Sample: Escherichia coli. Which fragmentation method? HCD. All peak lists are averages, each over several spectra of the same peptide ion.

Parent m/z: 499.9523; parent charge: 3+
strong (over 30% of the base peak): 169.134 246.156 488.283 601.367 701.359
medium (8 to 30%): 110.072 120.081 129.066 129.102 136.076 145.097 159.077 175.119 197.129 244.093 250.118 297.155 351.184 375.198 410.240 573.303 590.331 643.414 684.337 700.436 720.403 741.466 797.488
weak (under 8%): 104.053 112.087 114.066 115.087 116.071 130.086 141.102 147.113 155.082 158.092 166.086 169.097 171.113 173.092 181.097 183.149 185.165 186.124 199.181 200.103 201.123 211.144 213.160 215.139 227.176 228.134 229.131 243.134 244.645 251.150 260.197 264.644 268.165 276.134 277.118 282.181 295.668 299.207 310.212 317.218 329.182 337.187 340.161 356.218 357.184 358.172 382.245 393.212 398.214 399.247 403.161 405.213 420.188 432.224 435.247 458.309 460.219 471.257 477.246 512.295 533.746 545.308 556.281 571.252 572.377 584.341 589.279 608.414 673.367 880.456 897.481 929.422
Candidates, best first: {"LPAQYQPVILEAR": "near certain, 99%"}
Mods: none | Chemical formula: C69H112N18O19 | Calculated monoisotopic mass: 1496.8351 Da | Matched intensity: 64% | Backbone bonds with an ion: 11 of 12 | Stretches of unproven order: L1-P2
Peak assignments: [(175.119, "y1"), (246.156, "y2"), (375.198, "y3"), (488.283, "y4"), (244.645, "y4²⁺"), (601.367, "y5"), (700.436, "y6"), (797.488, "y7"), (399.247, "y7²⁺"), (211.144, "b2"), (282.181, "b3"), (410.240, "b4"), (573.303, "b5"), (701.359, "b6"), (897.481, "b8"), (158.092, "y1-NH3"), (229.131, "y2-NH3"), (357.184, "y3-H2O"), (358.172, "y3-NH3"), (471.257, "y4-NH3"), (584.341, "y5-NH3"), (393.212, "b4-NH3"), (556.281, "b5-NH3"), (684.337, "b6-NH3"), (880.456, "b8-NH3"), (183.149, "a2"), (382.245, "a4"), (545.308, "a5"), (673.367, "a6"), (141.102, "int PA-CO"), (169.097, "int PA"), (169.134, "int PV-CO"), (185.165, "int VI-CO"), (197.129, "int PV"), (199.181, "int IL-CO"), (200.103, "int AQ"), (213.160, "int VI"), (215.139, "int LE-CO"), (227.176, "int IL"), (243.134, "int LE"), (297.155, "int PAQ"), (310.212, "int PVI"), (356.218, "int ILE"), (420.188, "int QYQ"), (460.219, "int PAQY"), (112.087, "immonium R-NH3"), (136.076, "immonium Y")]